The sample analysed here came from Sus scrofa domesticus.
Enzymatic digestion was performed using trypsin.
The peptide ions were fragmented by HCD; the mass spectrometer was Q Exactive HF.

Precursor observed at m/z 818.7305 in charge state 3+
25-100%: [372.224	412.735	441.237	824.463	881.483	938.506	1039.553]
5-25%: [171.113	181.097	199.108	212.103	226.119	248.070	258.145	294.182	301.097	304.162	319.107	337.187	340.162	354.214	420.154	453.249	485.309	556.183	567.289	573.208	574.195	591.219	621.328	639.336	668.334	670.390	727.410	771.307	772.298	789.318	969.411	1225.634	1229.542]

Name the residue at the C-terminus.
Lysine, written K.

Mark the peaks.
372.224,y3
485.309,y4
670.390,y6
727.410,y7
824.463,y8
412.735,y8²⁺
881.483,y9
938.506,y10
1039.553,y11
1225.634,y12
248.070,b2
319.107,b3
420.154,b4
591.219,b6
789.318,b8
1229.542,b12
258.145,y2-NH3
354.214,y3-H2O
301.097,b3-H2O
573.208,b6-H2O
574.195,b6-NH3
771.307,b8-H2O
772.298,b8-NH3
969.411,b10-H2O
171.113,PT-CO internal
181.097,PT-H2O internal
199.108,PT internal
212.103,NP internal
226.119,PQ internal
340.162,PGGQ internal
441.237,PTLE internal
639.336,PTPTLE internal

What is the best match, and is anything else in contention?
C[Carbamidomethyl]SATGNPTPTLEWTGGPGGQLPQK (near certain, 99%)

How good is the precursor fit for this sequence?
Computed m/z 818.7288, giving +2.1 ppm error.